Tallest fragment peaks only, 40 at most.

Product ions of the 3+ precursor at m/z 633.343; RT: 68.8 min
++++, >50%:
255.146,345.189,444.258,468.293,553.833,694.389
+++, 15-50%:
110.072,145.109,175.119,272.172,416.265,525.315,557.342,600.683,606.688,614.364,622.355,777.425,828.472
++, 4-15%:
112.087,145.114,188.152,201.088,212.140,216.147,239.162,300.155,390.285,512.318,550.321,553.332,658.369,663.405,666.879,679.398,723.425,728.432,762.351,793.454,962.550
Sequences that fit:
#1 (+144.10)-AEVLGHK(+144.10)T(+79.97)PEPVPR: 99%
Mods: an iTRAQ 4-plex tag on the N-terminus, an iTRAQ 4-plex tag on K7 and phosphorylation on T8
Elemental formula: C76[13C]6H137N22[15N]2O25P
From protein: Septin-9 (Septin9, Q80UG5)
Residues: 136-149
Observed mass: 1897.007 Da
Fragment matches: 110.072 is immonium H | 112.087 is immonium R-NH3 | 145.109 is tag ion | 175.119 is y(1) | 188.152 is a(1) | 216.147 is b(1) | 255.146 is y(2)-NH3 | 272.172 is y(2) | 345.189 is b(2) | 416.265 is a(3) | 444.258 is b(3) | 468.293 is y(4) | 512.318 is b(7)++ | 525.315 is y(8)-H3PO4++ | 553.833 is b(8)-H3PO4++ | 557.342 is b(4) | 600.683 is precursor-H3PO4+++ | 614.364 is b(5) | 622.355 is y(10)-H3PO4++ | 666.879 is b(10)-H3PO4++ | 694.389 is y(6) | 728.432 is y(12)-H3PO4++ | 777.425 is y(12)++

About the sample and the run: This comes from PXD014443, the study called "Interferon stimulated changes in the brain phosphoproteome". The origin of the sample is Mus musculus. Sample conditions: material: primary astrocytes; extract: singly phosphorylated peptides; fraction: 2. The peptides result from digestion with trypsin. Acquisition instrument: Q Exactive.